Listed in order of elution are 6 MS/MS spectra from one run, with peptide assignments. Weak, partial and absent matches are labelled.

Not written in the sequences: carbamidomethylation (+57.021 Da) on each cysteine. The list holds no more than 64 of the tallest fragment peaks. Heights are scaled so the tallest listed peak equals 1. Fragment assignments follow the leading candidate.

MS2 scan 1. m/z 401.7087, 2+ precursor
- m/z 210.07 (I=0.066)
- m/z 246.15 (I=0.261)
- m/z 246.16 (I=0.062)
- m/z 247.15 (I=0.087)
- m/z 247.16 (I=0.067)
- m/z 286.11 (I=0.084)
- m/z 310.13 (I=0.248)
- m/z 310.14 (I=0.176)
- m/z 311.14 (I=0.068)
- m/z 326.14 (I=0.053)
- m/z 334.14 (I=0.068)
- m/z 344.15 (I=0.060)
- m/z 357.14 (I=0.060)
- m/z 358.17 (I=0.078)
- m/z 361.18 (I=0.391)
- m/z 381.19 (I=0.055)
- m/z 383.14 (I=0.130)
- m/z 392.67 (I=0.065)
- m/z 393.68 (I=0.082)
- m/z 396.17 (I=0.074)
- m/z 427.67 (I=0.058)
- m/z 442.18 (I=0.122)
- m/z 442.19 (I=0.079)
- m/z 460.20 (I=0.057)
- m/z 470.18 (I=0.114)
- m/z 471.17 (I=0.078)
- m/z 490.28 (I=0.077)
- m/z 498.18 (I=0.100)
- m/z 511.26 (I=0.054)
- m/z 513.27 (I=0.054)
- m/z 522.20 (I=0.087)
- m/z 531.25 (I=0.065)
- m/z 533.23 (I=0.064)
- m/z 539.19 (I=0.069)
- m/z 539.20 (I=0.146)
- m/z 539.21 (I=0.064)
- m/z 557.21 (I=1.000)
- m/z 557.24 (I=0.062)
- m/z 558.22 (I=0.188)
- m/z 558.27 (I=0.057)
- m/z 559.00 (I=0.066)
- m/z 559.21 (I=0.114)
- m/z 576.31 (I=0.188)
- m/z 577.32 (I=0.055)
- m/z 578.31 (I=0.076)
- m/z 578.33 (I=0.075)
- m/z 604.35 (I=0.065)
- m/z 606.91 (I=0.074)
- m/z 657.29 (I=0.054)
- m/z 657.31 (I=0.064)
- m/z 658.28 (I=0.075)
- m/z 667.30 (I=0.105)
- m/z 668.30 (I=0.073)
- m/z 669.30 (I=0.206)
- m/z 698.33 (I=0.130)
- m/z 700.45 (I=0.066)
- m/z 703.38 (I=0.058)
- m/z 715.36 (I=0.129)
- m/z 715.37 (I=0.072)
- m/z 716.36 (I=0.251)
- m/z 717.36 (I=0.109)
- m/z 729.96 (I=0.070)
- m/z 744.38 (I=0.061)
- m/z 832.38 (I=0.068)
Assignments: no ion series assigned
Matches: unidentified

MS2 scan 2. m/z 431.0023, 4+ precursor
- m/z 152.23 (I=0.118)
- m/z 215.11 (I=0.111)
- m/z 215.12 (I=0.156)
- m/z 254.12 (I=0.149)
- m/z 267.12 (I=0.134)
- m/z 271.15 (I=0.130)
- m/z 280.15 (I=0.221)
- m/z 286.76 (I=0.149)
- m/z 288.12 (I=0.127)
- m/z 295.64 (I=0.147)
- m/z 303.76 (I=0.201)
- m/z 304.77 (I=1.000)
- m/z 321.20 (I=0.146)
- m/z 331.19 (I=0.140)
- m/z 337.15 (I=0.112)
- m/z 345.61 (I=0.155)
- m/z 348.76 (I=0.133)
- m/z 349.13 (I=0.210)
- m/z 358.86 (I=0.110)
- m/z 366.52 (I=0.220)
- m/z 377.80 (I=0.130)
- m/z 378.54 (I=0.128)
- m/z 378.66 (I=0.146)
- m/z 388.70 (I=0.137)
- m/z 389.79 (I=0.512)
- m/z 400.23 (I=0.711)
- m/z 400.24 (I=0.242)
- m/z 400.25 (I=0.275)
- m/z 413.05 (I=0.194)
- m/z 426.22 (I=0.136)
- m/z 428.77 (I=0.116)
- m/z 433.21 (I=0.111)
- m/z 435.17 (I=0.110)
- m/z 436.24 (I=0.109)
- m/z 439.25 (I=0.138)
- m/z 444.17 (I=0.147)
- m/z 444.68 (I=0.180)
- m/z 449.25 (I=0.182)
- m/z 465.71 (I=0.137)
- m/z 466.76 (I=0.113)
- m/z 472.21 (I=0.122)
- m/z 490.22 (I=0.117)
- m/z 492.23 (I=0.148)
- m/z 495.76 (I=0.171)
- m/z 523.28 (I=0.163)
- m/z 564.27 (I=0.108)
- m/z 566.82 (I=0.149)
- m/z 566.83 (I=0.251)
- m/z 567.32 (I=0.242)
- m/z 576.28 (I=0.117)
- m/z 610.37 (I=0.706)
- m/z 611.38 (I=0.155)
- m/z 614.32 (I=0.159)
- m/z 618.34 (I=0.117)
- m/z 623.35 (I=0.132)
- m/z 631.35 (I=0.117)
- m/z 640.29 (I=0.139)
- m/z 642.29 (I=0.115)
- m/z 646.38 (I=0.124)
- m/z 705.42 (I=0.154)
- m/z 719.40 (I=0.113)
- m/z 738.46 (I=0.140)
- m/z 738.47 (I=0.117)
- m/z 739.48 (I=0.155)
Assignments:
mz,ion
400.23,y_4
490.22,b_5
492.23,b_10++
523.28,y_10++ or y_15+++
566.83,y_11++
610.37,y_6
611.38,y_6 M+1
738.46,y_7 or b_15++
Matches:
1. GPHTPVSLGHKPIPGVK (0.90)

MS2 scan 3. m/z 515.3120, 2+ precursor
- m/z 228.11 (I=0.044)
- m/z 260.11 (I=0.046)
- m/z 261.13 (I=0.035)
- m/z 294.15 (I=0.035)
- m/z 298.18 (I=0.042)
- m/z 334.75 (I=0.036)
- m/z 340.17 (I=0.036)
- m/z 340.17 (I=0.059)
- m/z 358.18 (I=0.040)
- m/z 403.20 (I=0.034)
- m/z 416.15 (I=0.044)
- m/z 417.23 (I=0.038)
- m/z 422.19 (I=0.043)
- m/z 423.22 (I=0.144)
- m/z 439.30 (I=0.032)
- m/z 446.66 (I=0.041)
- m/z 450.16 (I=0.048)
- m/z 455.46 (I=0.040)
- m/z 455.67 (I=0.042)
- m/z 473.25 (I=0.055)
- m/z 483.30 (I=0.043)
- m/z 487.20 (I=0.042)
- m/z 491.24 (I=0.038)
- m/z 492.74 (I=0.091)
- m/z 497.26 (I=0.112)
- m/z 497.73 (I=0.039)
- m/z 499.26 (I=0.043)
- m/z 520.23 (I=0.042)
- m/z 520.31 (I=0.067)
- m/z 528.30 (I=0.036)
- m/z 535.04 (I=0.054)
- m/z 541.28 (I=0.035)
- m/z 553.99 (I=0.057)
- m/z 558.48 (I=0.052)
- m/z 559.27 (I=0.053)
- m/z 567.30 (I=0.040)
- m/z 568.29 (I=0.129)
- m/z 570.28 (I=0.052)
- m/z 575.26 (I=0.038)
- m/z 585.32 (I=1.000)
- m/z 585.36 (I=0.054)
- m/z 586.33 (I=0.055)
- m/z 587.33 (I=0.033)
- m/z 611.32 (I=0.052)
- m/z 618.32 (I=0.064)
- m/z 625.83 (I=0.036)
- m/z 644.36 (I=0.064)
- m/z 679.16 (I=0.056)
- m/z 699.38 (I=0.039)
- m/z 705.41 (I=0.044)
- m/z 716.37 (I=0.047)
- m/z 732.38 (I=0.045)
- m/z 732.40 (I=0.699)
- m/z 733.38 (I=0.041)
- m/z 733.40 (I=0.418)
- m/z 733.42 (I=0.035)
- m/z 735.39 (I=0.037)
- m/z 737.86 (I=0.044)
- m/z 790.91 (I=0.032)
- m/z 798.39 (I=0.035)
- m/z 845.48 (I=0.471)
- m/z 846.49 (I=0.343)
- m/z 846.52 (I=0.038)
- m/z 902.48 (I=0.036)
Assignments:
mz,ion
298.18,b_3
423.22,y_6++
497.26,y_3-NH3
568.29,y_4-NH3
585.32,y_4
732.40,y_5
733.38,y_5 M+1
845.48,y_6
Matches:
1. AILFAPK[+114.0429]R (0.60)

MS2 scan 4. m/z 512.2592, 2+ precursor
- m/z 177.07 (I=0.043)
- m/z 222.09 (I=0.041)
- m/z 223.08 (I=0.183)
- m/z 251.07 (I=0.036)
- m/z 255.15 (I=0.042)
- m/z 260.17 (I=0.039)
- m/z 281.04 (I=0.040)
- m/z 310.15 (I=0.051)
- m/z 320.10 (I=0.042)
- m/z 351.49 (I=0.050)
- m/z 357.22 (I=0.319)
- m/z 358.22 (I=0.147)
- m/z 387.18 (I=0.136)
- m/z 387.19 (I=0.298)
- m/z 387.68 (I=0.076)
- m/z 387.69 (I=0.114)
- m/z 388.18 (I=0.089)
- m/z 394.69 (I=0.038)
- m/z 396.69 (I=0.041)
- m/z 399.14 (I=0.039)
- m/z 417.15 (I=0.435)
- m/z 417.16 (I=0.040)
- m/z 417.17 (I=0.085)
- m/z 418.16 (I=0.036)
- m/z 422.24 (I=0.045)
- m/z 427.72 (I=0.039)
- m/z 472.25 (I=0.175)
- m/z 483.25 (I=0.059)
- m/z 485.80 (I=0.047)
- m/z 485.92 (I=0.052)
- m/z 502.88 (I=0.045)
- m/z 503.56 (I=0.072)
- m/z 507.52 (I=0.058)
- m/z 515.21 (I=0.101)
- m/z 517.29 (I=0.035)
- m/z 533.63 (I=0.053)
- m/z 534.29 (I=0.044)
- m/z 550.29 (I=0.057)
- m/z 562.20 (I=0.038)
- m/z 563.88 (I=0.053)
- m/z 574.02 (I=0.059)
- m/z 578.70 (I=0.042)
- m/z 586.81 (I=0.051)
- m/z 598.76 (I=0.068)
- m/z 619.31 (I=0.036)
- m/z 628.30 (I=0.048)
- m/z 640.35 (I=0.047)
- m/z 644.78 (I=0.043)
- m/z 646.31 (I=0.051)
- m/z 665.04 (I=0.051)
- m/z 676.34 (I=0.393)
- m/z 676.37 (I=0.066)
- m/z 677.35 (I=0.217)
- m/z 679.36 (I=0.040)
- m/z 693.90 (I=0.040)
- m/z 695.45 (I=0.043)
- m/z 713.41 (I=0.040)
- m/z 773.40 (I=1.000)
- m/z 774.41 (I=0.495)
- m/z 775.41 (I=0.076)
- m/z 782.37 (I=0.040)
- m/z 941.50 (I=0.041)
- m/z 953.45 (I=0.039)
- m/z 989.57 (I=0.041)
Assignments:
mz,ion
223.08,a_2
251.07,b_2
260.17,y_2
310.15,y_5++
320.10,a_3
357.22,y_3
387.69,y_7++
472.25,y_4
534.29,b_5-H2O
619.31,y_5
676.34,y_6
773.40,y_7
774.41,y_7 M+1
Matches:
1. SYPGFDPLK (0.95)

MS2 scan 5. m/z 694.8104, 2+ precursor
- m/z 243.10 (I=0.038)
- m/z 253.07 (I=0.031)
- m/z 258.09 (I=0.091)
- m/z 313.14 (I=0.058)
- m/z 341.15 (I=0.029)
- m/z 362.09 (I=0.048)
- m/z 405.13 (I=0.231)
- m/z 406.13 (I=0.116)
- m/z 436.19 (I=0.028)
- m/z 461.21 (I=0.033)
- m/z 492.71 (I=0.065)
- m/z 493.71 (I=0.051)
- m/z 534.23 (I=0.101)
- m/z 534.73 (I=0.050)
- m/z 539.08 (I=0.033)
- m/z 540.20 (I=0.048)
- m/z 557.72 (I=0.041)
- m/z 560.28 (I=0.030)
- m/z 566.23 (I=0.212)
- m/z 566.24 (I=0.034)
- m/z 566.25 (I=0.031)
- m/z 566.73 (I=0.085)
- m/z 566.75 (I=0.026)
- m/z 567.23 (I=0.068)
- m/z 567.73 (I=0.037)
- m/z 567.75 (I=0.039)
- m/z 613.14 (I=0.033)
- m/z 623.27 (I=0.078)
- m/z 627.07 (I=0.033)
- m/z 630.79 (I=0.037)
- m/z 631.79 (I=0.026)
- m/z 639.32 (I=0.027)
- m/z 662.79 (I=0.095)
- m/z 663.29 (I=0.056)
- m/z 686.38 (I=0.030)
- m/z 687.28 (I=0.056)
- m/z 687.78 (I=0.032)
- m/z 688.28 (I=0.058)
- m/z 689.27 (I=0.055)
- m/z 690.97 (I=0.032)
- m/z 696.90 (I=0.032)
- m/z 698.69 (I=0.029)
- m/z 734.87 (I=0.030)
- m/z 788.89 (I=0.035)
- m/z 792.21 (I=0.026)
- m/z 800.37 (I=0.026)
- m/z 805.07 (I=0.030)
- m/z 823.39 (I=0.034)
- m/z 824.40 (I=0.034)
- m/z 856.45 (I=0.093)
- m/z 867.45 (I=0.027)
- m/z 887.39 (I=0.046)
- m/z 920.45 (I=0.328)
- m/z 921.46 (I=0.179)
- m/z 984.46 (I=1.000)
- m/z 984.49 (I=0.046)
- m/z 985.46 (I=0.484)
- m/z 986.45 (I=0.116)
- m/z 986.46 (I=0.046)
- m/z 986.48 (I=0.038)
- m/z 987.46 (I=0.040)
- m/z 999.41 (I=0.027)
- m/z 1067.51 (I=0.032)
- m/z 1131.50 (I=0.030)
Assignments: no ion series assigned
Matches: no reliable match

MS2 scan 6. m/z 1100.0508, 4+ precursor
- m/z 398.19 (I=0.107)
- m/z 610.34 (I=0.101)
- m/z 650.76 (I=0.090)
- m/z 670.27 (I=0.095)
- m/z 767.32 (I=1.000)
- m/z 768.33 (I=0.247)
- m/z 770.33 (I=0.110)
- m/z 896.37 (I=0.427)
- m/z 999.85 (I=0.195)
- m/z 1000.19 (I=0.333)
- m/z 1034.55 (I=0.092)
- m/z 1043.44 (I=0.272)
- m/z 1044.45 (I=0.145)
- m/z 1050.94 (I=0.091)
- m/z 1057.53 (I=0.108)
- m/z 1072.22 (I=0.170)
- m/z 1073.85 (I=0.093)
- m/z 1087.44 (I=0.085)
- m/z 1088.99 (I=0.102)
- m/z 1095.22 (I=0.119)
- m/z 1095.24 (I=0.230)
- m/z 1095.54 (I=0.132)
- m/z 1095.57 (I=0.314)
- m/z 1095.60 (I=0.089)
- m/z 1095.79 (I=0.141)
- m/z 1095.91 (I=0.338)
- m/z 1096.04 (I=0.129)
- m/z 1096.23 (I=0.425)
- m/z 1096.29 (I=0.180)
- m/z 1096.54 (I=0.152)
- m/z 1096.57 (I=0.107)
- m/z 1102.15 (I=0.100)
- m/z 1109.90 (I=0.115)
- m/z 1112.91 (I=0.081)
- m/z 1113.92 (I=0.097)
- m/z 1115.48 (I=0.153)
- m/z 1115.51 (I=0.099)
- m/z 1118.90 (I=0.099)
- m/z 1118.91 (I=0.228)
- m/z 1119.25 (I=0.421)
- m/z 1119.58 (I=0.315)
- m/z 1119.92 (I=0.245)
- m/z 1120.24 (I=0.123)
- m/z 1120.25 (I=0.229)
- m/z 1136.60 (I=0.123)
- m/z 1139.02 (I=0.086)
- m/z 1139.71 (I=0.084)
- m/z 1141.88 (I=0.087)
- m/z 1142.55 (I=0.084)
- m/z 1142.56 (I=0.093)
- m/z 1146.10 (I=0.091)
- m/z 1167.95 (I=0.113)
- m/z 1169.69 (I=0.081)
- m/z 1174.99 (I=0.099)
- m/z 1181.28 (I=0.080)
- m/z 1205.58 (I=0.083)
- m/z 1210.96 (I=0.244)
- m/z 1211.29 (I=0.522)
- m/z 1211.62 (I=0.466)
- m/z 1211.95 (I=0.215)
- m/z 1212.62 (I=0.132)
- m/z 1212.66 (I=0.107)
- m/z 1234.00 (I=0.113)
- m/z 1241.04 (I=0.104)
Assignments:
mz,ion
398.19,b_3
610.34,b_5
670.27,y_6
767.32,y_7
768.33,y_7 M+1
896.37,y_8
1000.19,b_27+++
1043.44,y_9
1044.45,y_9 M+1
1095.91,precursor-H2O++++
1115.48,b_10
1119.25,b_31+++
1211.29,b_33+++
Matches:
1. IHFVLSSYAPIISAEKAYHEQLSVAEITNAAFEPASM[+15.9949]M[+15.9949]AK (0.90)

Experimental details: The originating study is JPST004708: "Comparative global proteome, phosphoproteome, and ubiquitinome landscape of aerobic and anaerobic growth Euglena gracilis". The sample was obtained from Euglena gracilis. The sample: strain: NIES-48; material: cells; treatment: anaerobic (sealed, dark, no shaking, 2 days); medium: nitrogen-free modified Cramer-Myers medium pH 3.5; extract: K-epsilon-GG ubiquitin remnant peptide enrichment; method: timsTOF HT, 60 min gradient, DDA. The proteins underwent trypsin digestion. Fragments were measured at unit resolution, so match them within 0.5 m/z.